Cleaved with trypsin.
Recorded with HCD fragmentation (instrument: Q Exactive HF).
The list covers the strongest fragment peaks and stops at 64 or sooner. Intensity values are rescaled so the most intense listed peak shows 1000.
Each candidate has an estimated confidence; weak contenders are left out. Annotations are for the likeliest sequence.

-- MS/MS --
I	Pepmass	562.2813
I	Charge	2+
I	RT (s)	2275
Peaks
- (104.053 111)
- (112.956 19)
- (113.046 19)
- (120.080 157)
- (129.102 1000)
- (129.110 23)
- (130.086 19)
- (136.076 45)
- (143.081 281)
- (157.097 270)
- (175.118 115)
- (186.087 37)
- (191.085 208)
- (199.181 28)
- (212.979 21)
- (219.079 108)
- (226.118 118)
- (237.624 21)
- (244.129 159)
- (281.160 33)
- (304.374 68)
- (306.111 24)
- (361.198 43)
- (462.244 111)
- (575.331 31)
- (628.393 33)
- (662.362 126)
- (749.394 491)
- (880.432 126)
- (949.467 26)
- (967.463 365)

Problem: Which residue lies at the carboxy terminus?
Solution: Arginine, written R.

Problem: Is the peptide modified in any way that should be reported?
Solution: No reportable modification.

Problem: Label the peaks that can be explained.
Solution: 175.118 y1 | 361.198 y2 | 462.244 y3 | 575.331 y4 | 662.362 y5 | 749.394 y6 | 880.432 y7 | 967.463 y8 | 157.097 b2 | 244.129 b3 | 226.118 b3-H2O | 129.102 a2 | 191.085 int(SM-CO) | 219.079 int(SM) | 306.111 int(SMS) | 104.053 imm. M

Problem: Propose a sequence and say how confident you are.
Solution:
#1 GVSMSSLTWR: 99%

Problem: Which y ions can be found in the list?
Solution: y1, y2, y3, y4, y5, y6, y7 and y8.

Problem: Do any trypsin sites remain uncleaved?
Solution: Missed sites: 0.

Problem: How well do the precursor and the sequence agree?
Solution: The computed m/z is 562.2819; the error is therefore -1.0 ppm.